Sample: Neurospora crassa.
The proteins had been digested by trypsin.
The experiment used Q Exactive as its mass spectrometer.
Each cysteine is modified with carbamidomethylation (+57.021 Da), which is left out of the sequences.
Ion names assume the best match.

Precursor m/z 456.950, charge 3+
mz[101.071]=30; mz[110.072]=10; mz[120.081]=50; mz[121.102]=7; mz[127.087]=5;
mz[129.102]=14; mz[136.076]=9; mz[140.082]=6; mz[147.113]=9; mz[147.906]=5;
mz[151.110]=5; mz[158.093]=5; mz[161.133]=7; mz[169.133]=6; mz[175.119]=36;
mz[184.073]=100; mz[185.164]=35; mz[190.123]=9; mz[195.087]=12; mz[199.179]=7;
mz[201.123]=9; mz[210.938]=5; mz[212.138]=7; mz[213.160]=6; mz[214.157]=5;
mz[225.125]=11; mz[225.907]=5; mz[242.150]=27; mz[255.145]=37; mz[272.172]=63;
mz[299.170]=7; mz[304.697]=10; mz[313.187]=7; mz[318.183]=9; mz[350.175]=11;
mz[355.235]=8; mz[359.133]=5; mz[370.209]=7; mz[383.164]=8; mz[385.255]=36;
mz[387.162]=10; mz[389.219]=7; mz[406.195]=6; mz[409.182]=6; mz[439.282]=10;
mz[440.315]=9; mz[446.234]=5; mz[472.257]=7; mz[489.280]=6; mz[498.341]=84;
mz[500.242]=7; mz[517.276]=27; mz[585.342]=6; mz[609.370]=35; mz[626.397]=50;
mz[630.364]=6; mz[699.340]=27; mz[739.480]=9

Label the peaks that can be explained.
175.119 [y1 +R]; 272.172 [y2 +P]; 385.255 [y3 +L]; 498.341 [y4 +L]; 626.397 [y5 +Q]; 739.480 [y6 +L]; 318.183 [b3 +FGL]; 446.234 [b4 +Q]; 517.276 [b5 +A]; 630.364 [b6 +L]; 158.093 [y1-NH3]; 255.145 [y2-NH3]; 609.370 [y5-NH3]; 500.242 [b5-NH3]; 489.280 [a5]; 214.157 [internal LQ-CO]; 242.150 [internal LQ]; 299.170 [internal GLQ]; 313.187 [internal LQA]; 355.235 [internal LLQ]; 370.209 [internal GLQA]; 101.071 [Q immonium]; 120.081 [F immonium]

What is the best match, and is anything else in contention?
FGLQALLQLLPR (prob. 99%)

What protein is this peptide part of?
General negative regulator of transcription subunit 1 (NCU04766, Q7S687), residues 730 to 741.

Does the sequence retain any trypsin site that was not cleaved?
None were missed.

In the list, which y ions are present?
y1, y2, y3, y4, y5 and y6.

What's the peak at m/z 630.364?
The ion at m/z 630.364 is b6, corresponding to the first 6 residues (FGLQAL), charge 1+.